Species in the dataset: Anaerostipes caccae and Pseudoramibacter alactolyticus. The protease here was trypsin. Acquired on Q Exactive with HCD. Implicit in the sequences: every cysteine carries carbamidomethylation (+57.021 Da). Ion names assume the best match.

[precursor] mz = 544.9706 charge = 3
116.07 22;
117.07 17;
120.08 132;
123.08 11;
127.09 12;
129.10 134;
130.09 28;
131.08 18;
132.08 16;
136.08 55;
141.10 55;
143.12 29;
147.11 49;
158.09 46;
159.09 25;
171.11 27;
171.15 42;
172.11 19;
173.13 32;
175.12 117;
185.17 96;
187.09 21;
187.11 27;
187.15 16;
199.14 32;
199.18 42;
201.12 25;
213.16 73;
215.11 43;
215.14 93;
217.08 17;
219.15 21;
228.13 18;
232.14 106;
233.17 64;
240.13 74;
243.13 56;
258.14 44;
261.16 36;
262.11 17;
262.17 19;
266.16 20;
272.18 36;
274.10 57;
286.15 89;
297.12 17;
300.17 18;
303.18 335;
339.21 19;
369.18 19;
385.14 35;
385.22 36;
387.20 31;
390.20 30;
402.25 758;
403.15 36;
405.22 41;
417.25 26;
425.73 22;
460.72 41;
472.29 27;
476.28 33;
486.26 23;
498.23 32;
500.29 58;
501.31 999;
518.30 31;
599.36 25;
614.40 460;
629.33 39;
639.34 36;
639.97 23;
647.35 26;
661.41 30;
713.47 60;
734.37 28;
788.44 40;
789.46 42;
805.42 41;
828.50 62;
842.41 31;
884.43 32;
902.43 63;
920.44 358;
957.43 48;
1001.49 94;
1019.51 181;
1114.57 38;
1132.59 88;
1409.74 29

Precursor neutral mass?
Take the m/z, subtract 1.00728, multiply what remains by 3, and you get 1631.890 Da.

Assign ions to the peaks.
mz,ion
175.12,y1 +R
232.14,y2 +G
303.18,y3 +A
402.25,y4 +V
501.31,y5 +V
614.40,y6 +L
713.47,y7 +V
828.50,y8 +D
258.14,b2 +EK
405.22,b3 +F
518.30,b4 +I
647.35,b5 +E
734.37,b6 +S
805.42,b7 +A
920.44,b8 +D
460.72,b8++
1019.51,b9 +V
1132.59,b10 +L
158.09,y1-NH3
215.11,y2-NH3
286.15,y3-NH3
385.22,y4-NH3
240.13,b2-H2O
387.20,b3-H2O
500.29,b4-H2O
629.33,b5-H2O
902.43,b8-H2O
1001.49,b9-H2O
1114.57,b10-H2O
143.12,int. VA-CO
171.11,int. VA
171.15,int. VV-CO
185.17,int. VL-CO
199.14,int. VV
213.16,int. VL
215.14,int. IE-CO
217.08,int. ES
233.17,int. FI-CO
243.13,int. IE
261.16,int. FI
274.10,int. SAD
390.20,int. FIE
403.15,int. ESAD
120.08,imm. F

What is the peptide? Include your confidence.
1) EKFIESADVLVVAGR	99%

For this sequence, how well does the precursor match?
The error is +1.0 ppm, given a calculated m/z of 544.9700.

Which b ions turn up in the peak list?
b2, b3, b4, b5, b6, b7, b8, b9 and b10.

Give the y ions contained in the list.
y1, y2, y3, y4, y5, y6, y7 and y8.

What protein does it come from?
Electron transfer flavoprotein FAD-binding domain protein (etfA, B0MCR0, Anaerostipes caccae), residues 270 to 284.